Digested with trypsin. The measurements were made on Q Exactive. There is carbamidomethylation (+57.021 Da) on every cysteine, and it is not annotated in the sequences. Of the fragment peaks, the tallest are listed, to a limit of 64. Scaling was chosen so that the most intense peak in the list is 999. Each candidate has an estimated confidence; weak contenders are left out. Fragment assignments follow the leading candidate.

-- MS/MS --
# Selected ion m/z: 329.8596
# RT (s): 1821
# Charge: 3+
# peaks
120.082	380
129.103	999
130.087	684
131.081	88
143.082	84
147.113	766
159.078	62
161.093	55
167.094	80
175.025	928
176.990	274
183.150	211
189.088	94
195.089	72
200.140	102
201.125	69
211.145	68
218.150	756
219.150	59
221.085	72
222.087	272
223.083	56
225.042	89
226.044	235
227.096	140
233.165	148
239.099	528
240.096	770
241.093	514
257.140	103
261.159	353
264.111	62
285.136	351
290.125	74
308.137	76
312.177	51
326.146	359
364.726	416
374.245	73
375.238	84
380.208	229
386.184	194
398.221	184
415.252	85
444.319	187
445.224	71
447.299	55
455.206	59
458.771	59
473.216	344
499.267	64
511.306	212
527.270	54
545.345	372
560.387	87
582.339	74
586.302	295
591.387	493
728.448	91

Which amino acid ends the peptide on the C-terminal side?
K (lysine).

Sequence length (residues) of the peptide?
9 amino acid residues.

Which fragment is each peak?
imm. F (120.08), y_1-H2O (129.10), y_1-NH3 (130.09), a_2 (131.08), y_1 (147.11), b_2 (159.08), y_2-H2O (200.14), y_2-NH3 (201.13), y_2 (218.15), int. STH-H2O (308.14), int. STH (326.15), y_6++ (364.73), int. FLI (374.25), int. THF (386.18), int. HFL (398.22), y_7++ (415.25), y_4 (444.32), y_8++ (458.77), int. STHF (473.22), int. THFL (499.27), int. HFLI (511.31), y_5 (591.39), y_6 (728.45)

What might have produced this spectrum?
ASTHFLIAK
Confidence: 99%

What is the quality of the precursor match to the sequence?
+2.1 ppm, based on a calculated m/z of 329.8589.